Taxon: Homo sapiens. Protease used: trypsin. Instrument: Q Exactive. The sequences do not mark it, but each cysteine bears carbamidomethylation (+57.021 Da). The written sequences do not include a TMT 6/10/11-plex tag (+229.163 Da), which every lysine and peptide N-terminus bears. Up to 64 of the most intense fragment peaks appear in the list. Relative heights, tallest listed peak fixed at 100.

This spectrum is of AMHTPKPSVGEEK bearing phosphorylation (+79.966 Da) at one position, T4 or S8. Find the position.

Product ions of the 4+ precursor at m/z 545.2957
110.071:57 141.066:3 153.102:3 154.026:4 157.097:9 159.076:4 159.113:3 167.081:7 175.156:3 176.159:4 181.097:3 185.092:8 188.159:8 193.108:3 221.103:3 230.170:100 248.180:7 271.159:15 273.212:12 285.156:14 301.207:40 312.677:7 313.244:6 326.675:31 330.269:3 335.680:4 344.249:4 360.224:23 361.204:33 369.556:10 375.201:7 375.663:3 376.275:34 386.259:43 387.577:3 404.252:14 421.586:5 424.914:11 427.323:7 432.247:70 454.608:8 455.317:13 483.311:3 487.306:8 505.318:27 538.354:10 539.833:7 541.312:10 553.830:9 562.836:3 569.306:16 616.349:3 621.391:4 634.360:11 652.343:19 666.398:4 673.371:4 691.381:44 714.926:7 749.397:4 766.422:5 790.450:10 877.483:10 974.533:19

The site is T4, that is, AMHT(ph)PKPSVGEEK. ion(s): y9++ at 714.926, y6 at 877.483 and y7 at 974.533 | fits: T4 | does not fit: S8.

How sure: 0.99
Assignments: imm H (110.071), int(VG) (157.097), int(PS-H2O) (167.081), int(PS) (185.092), tag ion (230.170), a1 (273.212), b3++ (285.156), b1 (301.207), b4-H3PO4++ (326.675), b5-H3PO4++ (375.201), b4++ (375.663), y1 (376.275), a2 (404.252), int(PK-CO) (427.323), b2 (432.247), int(PK) (455.317), y2-H2O (487.306), y2 (505.318), a3 (541.312), b6-H3PO4++ (553.830), b3 (569.306), y3-H2O (616.349), y3 (634.360), b4-H3PO4 (652.343), y8++ (666.398), y4-H2O (673.371), y4 (691.381), y9++ (714.926), b5-H3PO4 (749.397), y5 (790.450), y6 (877.483), y7 (974.533)